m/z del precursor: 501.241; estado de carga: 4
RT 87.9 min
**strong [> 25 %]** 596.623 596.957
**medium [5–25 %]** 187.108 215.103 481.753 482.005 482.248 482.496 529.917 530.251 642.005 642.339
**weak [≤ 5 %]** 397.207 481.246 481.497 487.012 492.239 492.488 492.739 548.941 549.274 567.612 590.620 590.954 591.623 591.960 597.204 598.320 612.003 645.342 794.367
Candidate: DVSLPQSEHKEPWFM[Oxidation]R [0.60]
Interpreted peaks: 794.367 y(12)++; 529.917 y(12)+++; 567.612 y(13)+++ +L; 596.623 y(14)+++ +S; 215.103 b(2)+ +DV; 397.207 b(4)-H2O+; 187.108 a(2)+; 530.251 y(12)+++ M+1; 596.957 y(14)+++ M+1

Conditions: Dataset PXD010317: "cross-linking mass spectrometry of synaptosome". Sample species: Mus musculus. Sample conditions: run type: fraction series; strain: C57BL/6; material: hippocampus; extract: synaptosome fraction; treatment: DSSO cross-linking; fraction: SCX fraction 19. Enzymatic digestion was performed using trypsin. Which instrument and fragmentation? LTQ Orbitrap Elite and CID.